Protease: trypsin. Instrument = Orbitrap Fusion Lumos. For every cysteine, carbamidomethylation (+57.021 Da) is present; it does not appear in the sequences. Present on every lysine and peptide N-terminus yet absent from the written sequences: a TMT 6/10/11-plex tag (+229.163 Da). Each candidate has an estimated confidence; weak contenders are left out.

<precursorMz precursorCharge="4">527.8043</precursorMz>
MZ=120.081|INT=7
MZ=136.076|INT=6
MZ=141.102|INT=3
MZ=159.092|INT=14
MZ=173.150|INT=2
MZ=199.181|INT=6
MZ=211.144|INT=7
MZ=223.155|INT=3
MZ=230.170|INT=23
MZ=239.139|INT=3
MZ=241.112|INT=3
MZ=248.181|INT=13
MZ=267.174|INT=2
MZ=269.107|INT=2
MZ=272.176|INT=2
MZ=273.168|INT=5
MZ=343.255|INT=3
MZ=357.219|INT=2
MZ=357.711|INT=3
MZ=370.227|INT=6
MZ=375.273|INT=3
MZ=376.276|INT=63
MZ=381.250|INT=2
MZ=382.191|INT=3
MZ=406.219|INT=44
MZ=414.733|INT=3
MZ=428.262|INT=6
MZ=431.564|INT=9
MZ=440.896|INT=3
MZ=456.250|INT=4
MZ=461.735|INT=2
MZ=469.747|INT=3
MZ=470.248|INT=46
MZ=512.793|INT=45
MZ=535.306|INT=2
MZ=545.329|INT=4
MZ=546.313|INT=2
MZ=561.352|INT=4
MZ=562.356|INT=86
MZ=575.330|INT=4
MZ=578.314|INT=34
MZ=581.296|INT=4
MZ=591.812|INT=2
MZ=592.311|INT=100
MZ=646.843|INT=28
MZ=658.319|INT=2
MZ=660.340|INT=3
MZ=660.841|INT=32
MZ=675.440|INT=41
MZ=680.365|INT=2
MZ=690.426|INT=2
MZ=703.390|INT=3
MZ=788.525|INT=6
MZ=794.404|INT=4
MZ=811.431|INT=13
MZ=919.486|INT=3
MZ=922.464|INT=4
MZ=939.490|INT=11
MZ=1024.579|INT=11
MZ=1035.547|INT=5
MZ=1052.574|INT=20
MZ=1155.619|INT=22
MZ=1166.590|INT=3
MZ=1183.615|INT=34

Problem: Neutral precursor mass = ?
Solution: (m/z − 1.00728) × 4 = 2107.188 Da.

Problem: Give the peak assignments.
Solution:
  376.276 y1 +K
  562.356 y2 +W
  675.440 y3 +L
  788.525 y4 +L
  267.174 b2++ +FR
  811.431 b4 +YD
  406.219 b4++
  939.490 b5 +Q
  470.248 b5++
  1052.574 b6 +L
  1183.615 b7 +M
  592.311 b7++
  660.841 b8++ +H
  440.896 b8+++
  578.314 b11+++ +LLW
  545.329 y2-NH3
  273.168 y2-NH3++
  794.404 b4-NH3
  922.464 b5-NH3
  461.735 b5-NH3++
  1035.547 b6-NH3
  1166.590 b7-NH3
  1024.579 a6
  1155.619 a7
  241.112 MH-CO internal
  269.107 MH internal
  382.191 LMH internal
  120.081 Imm-F
  136.076 Imm-Y
  159.092 Imm-W
  230.170 whole tag

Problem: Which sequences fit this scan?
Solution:
#1 FRYDQLMHLLWK (99%)

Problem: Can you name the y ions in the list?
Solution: y1, y2, y3 and y4.

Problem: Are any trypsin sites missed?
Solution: Yes, 1: after R2.

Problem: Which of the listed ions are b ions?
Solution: b2, b4, b5, b6, b7, b8 and b11.

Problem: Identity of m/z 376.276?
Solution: The identity of the m/z 376.276 peak is y1: the last residue (K), charge 1+.